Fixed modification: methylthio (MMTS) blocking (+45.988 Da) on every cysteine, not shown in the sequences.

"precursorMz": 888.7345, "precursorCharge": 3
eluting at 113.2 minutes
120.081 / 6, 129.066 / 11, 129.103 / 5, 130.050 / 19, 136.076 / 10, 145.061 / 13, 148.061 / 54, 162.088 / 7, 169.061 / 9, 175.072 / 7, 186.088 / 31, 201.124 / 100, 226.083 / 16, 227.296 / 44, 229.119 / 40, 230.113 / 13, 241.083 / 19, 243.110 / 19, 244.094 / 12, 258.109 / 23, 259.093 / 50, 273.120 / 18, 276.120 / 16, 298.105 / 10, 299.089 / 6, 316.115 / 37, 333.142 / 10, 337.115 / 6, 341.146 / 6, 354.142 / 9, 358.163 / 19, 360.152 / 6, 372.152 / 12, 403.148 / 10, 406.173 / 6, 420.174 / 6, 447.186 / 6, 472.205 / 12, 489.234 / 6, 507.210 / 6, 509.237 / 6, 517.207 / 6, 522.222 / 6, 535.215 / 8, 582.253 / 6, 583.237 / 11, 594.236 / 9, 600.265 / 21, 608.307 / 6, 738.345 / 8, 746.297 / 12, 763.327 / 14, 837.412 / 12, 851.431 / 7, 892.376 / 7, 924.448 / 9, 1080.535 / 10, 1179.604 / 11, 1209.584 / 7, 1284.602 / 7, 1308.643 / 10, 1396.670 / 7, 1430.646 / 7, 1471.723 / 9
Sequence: DIENQYETQITQIEHEVSSSGQE, confident, 99%
Chemical formula: C110H170N30O47 | Share of listed intensity explained: 73% | Bonds covered: 13 of 22 | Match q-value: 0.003 | Specificity: one end was not made by the enzyme | Stretches of unproven order: D1-I2, T8-I10, T11-V17
Peak annotations: {"y1": 148.061, "y2": 276.120, "y3": 333.142, "y4": 420.174, "y5": 507.210, "y6": 594.236, "y13": 1430.646, "b2": 229.119, "b3": 358.163, "b4": 472.205, "b5": 600.265, "b6": 763.327, "b7": 892.376, "y1-H2O": 130.050, "y2-H2O": 258.109, "y2-NH3": 259.093, "y3-NH3": 316.115, "y4-NH3": 403.148, "b5-H2O": 582.253, "b5-NH3": 583.237, "b6-NH3": 746.297, "a2": 201.124, "int(SG)": 145.061, "int(SS)": 175.072, "int(GQ)": 186.088, "int(EN-H2O)": 226.083, "int(TQ)": 230.113, "int(NQ)": 243.110, "int(EN)": 244.094, "int(SGQ)": 273.120, "int(ENQ-H2O)": 354.142, "int(SSGQ)": 360.152, "int(ENQ)": 372.152, "int(NQY)": 406.173, "int(IEHE)": 509.237, "int(QYET)": 522.222, "int(ENQY)": 535.215, "imm(Y)": 136.076}

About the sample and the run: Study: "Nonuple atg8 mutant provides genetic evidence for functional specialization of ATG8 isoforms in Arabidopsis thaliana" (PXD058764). The biological material was derived from Arabidopsis thaliana. Digestion was done with trypsin. Fragmentation: HCD; instrument: Orbitrap Exploris 480.